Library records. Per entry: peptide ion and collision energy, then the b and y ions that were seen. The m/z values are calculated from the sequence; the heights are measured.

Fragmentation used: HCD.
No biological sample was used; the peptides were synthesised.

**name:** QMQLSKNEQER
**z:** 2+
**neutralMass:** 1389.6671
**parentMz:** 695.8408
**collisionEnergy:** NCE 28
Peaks
• 175.119 [17] = y1
• 260.106 [17] = b2
• 388.165 [25] = b3
• 432.220 [8] = y3
• 501.249 [8] = b4
• 502.262 [8] = y8++
• 561.263 [17] = y4
• 566.291 [42] = y9++
• 631.812 [33] = y10++
• 675.306 [50] = y5
• 803.401 [33] = y6
• 890.433 [100] = y7
• 1003.517 [58] = y8
• 1131.575 [50] = y9

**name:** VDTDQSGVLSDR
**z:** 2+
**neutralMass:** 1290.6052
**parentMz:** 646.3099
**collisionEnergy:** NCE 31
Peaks
• 175.119 [22] = y1
• 215.103 [32] = b2
• 290.146 [6] = y2
• 316.150 [8] = b3
• 377.178 [30] = y3
• 431.177 [6] = b4
• 488.738 [2] = y9++
• 490.262 [38] = y4
• 539.262 [2] = y10++
• 559.236 [3] = b5
• 589.330 [10] = y5
• 646.352 [100] = y6
• 703.289 [2] = b7
• 733.384 [73] = y7
• 861.442 [30] = y8
• 976.469 [27] = y9
• 1077.517 [22] = y10
• 1192.544 [17] = y11

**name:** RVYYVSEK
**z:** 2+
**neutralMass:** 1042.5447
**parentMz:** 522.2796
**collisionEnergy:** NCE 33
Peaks
• 147.113 [96] = y1
• 256.177 [5] = b2
• 276.155 [23] = y2
• 341.190 [2] = b5++
• 363.187 [49] = y3
• 384.706 [3] = b6++
• 419.240 [30] = b3
• 462.256 [8] = y4
• 582.303 [100] = b4
• 625.319 [4] = y5
• 681.372 [74] = b5
• 768.404 [66] = b6
• 788.383 [5] = y6
• 887.451 [3] = y7
• 897.446 [65] = b7

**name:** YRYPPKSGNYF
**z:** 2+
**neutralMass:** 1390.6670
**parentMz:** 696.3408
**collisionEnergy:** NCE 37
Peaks
• 166.086 [22] = y1
• 320.172 [87] = b2
• 329.150 [29] = y2
• 403.221 [9] = b6++
• 446.737 [19] = b7++
• 475.248 [36] = b8++
• 483.235 [100] = b3
• 532.270 [21] = b9++
• 580.288 [18] = b4
• 613.801 [11] = b10++
• 677.341 [12] = b5
• 715.341 [9] = y6
• 805.436 [61] = b6
• 812.394 [16] = y7
• 909.446 [21] = y8
• 949.489 [20] = b8
• 1063.532 [21] = b9
• 1072.510 [6] = y9

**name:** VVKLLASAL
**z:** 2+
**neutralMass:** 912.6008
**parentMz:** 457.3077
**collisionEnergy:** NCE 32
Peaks
• 132.102 [100] = y1
• 199.144 [17] = b2
• 203.139 [44] = y2
• 290.171 [5] = y3
• 327.239 [6] = b3
• 356.242 [1] = b7++
• 361.208 [3] = y4
• 440.323 [16] = b4
• 474.292 [2] = y5
• 553.407 [10] = b5
• 587.376 [1] = y6
• 624.444 [13] = b6
• 711.476 [17] = b7
• 715.471 [38] = y7
• 782.513 [8] = b8
• 814.540 [7] = y8

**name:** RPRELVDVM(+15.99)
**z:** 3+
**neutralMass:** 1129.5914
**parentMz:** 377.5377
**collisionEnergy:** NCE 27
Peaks
• 166.053 [13] = y1
• 265.122 [2] = y2
• 270.156 [1] = b4++
• 326.698 [2] = b5++
• 376.232 [3] = b6++
• 433.746 [100] = b7++
• 483.280 [11] = b8++